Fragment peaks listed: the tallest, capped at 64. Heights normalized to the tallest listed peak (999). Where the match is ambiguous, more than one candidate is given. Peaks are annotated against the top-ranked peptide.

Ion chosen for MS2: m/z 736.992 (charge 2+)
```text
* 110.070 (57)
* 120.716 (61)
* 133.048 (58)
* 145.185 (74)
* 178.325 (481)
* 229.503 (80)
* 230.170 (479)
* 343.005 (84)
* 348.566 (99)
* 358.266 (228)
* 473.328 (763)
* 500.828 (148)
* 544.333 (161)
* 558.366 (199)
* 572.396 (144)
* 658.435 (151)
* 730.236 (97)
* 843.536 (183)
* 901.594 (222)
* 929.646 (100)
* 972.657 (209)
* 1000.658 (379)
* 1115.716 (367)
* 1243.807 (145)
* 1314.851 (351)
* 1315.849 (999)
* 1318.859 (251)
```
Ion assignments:
- 473.328: y2 +PK[+229.1629]
- 572.396: y3 +V
- 929.646: y4 +K[+229.1629]
- 1115.716: y6 +GE
- 558.366: y6++
- 358.266: b1 +[+229.1629]-K
- 544.333: b3 +GE
- 901.594: b4 +K[+229.1629]
- 1000.658: b5 +V
- 500.828: b5++
- 972.657: a5
- 230.170: whole tag
Assignment: [+229.1629]-KGEK[+229.1629]VPK[+229.1629]
Confidence: 0.50

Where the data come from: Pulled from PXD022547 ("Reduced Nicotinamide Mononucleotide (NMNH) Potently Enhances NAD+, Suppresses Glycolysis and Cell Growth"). The sample was prepared from Homo sapiens. Cleaved with trypsin. Measured on Orbitrap Fusion Lumos (HCD).